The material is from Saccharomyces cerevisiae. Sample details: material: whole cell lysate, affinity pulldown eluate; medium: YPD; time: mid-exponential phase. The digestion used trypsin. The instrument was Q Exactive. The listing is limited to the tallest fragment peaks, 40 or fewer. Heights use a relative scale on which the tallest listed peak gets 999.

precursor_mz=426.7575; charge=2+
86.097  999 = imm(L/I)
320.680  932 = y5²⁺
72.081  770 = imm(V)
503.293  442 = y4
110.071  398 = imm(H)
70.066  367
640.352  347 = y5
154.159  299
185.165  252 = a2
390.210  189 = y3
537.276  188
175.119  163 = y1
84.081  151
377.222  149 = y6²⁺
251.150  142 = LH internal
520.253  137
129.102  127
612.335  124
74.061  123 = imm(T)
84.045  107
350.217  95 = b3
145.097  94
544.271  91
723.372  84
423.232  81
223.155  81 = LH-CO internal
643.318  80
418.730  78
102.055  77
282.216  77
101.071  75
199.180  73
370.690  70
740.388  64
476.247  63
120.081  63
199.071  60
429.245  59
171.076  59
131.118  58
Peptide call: VLHLNTR [confident]
Modified residues: none
Elemental formula: C37H65N13O10
Theoretical neutral mass: 851.4977 Da
Precursor mass error: +3.2 ppm
Bonds covered: 5 of 6
From protein: Low-affinity phosphate transporter PHO90 (PHO90, P39535)
Residues: 277-283
Species: Saccharomyces cerevisiae
Order taken from the database: N5-T6